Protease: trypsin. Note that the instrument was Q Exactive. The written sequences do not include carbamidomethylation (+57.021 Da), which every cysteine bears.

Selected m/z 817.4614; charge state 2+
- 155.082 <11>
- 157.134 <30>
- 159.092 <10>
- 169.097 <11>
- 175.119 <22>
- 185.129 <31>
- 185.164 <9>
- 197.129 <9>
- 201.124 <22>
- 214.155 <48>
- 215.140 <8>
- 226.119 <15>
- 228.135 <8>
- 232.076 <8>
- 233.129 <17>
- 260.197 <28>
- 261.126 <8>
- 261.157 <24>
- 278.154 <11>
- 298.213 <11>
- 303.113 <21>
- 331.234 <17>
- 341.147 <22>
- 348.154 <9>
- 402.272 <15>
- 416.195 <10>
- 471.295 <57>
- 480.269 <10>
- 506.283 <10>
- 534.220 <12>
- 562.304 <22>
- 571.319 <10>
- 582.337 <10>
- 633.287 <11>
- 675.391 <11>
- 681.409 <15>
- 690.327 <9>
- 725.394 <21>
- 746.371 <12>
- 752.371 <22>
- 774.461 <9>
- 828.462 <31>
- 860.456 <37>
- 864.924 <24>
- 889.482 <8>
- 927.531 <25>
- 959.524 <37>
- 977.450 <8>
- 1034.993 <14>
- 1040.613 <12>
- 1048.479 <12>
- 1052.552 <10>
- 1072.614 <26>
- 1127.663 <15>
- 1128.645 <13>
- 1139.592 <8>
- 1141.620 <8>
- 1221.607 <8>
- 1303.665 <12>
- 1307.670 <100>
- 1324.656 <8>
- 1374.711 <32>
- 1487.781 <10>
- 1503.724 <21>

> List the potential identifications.
LEKIFNDVICAALK (confident)

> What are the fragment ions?
y2 260.197
y3 331.234
y4 402.272
y5 562.304
y6 675.391
y7 774.461
y8 889.482
b7 860.456
b8 959.524
b8++ 480.269
b9 1072.614
b11 1303.665
b12 1374.711
b13 1487.781
a2 215.140
internal-CAA 303.113
internal-ICAA 416.195

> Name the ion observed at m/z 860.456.
The m/z 860.456 peak is b7, meaning the first 7 residues (LEKIFND), charge 1+.